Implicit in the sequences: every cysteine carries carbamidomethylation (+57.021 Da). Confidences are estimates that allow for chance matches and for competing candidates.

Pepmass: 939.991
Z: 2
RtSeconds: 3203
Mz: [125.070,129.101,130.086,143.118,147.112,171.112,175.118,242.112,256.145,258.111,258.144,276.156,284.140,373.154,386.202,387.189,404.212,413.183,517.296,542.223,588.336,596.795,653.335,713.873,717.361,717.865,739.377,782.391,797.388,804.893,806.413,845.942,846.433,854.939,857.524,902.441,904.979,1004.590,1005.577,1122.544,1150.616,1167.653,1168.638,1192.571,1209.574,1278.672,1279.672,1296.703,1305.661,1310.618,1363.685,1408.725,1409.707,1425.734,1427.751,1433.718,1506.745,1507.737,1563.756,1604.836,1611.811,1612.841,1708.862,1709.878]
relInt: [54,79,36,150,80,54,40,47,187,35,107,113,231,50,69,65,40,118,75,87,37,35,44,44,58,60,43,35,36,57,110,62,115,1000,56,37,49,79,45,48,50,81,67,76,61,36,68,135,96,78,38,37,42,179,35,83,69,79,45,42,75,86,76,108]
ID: AVPWEEYFRLALQEK [0.99]
PTMs: none; Chemical formula: C89H131N21O24; Precursor neutral mass: 1877.967 Da; Residues the ladder does not order: A1-V2, R9-L10
Marked peaks: y1-H2O 129.10, y1-NH3 130.09, a2 143.12, y1 147.11, b2 171.11, int PW-CO 256.15, int QE 258.11, y2-H2O 258.14, y2 276.16, int PW 284.14, y3-H2O 386.20, y3-NH3 387.19, y3 404.21, int PWE 413.18, y4 517.30, int PWEE 542.22, y5 588.34, y12²⁺ 806.41, y13-H2O²⁺ 845.94, y13-NH3²⁺ 846.43, y13²⁺ 854.94, y7 857.52, y8 1004.59, y9-NH3 1150.62, y9 1167.65, y10-H2O 1278.67, y10-NH3 1279.67, y10 1296.70, y11-NH3 1408.73, y11 1425.73, y12 1611.81, y13 1708.86, y13 isotope 1709.88

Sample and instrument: Experimental condition: run type: standard. The technique used to fragment the peptides was HCD. Source: synthetic peptides.